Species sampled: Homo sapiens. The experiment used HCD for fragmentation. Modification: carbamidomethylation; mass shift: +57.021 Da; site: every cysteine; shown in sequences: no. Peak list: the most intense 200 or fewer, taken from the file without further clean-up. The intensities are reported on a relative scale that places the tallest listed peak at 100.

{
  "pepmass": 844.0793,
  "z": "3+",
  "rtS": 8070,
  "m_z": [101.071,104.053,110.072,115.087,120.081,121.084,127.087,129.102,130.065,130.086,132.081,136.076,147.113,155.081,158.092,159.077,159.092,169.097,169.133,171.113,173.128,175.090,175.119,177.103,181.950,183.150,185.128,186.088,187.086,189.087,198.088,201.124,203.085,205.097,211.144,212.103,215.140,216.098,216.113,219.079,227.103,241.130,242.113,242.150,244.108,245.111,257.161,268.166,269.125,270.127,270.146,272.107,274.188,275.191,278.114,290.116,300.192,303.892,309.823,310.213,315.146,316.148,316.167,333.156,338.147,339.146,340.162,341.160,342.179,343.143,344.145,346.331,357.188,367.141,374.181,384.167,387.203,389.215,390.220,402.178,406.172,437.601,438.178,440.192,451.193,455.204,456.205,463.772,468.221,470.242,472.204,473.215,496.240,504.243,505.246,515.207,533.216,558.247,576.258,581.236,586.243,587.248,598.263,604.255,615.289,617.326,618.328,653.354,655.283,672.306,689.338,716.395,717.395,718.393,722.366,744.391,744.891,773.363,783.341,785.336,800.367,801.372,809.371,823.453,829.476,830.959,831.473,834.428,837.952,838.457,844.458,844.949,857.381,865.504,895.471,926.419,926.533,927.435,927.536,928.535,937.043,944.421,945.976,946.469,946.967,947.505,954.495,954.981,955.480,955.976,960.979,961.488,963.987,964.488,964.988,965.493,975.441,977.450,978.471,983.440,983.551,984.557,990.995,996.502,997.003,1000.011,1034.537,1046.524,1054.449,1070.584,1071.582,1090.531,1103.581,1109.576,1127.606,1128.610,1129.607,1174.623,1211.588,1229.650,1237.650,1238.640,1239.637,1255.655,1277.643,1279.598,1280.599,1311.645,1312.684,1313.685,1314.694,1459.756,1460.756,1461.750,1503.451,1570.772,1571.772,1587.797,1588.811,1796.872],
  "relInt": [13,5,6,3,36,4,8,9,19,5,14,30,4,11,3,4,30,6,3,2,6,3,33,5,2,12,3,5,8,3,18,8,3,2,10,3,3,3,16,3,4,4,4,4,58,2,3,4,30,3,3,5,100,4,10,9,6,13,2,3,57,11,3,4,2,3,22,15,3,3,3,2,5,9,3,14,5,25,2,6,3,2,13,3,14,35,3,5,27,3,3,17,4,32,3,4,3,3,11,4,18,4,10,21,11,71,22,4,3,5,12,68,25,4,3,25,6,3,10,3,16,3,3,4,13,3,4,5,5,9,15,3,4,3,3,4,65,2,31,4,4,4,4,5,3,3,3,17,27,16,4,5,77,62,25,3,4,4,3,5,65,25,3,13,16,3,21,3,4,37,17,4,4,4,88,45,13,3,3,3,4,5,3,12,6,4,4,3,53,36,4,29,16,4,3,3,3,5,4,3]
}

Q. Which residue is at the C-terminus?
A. R, that is, arginine.

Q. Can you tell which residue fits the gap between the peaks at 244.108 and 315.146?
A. A residue mass of 71.037, that of alanine (A), matches the observed gap of 71.038.

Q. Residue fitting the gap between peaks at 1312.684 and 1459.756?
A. Delta = 147.072; match: phenylalanine (F) (residue mass 147.068).

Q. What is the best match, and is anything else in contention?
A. GWAMSAPGNAQFGQGSGPIVLDDVR
Estimated probability: 0.95

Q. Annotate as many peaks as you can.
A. 175.119 [y1], 274.188 [y2], 389.215 [y3], 504.243 [y4], 617.326 [y5], 716.395 [y6], 829.476 [y7], 926.533 [y8], 463.772 [y8++], 983.551 [y9], 1070.584 [y10], 1127.606 [y11], 1255.655 [y12], 1312.684 [y13], 1459.756 [y14], 963.987 [y19++], 244.108 [b2], 315.146 [b3], 533.216 [b5], 604.255 [b6], 158.092 [y1-NH3], 257.161 [y2-NH3], 1237.650 [y12-H2O], 1238.640 [y12-NH3], 954.981 [y19-H2O++], 955.480 [y19-NH3++], 990.995 [y20-NH3++], 515.207 [b5-H2O], 586.243 [b6-H2O], 1054.449 [b11-NH3], 216.113 [a2], 576.258 [a6], 127.087 [internal-PG-CO], 155.081 [internal-PG], 159.077 [internal-SA], 169.097 [internal-AP], 175.090 [internal-AM-CO], 177.103 [internal-FG-CO], 183.150 [internal-PI-CO], 186.088 [internal-NA], 203.085 [internal-AM], 205.097 [internal-FG], 211.144 [internal-PI], 219.079 [internal-MS], 242.113 [internal-SGP], 268.166 [internal-GPI], 269.125 [internal-PGN], 272.107 [internal-AMS-H2O], 290.116 [internal-AMS], 310.213 [internal-PIV], 333.156 [internal-QFG], 340.162 [internal-APGN], 344.145 [internal-LDD], 468.221 [internal-PGNAQ], 615.289 [internal-PGNAQF], 653.354 [internal-PIVLDD], 101.071 [imm(Q)], 104.053 [imm(M)], 120.081 [imm(F)], 159.092 [imm(W)], 121.084 [imm(F) 13C], 245.111 [b2 13C], 270.127 [internal-PGN 13C], 275.191 [y2 13C], 316.148 [b3 13C], 390.220 [y3 13C], 505.246 [y4 13C], 587.248 [b6-H2O 13C], 618.328 [y5 13C], 717.395 [y6 13C], 718.393 [y6 13C2], 927.536 [y8 13C], 928.535 [y8 13C2], 955.976 [y19-NH3++ 13C], 964.488 [y19++ 13C], 964.988 [y19++ 13C2], 965.493 [y19++ 13C3], 984.557 [y9 13C], 1071.582 [y10 13C], 1128.610 [y11 13C], 1129.607 [y11 13C2], 1239.637 [y12-NH3 13C], 1313.685 [y13 13C], 1314.694 [y13 13C2], 1460.756 [y14 13C], 1461.750 [y14 13C2]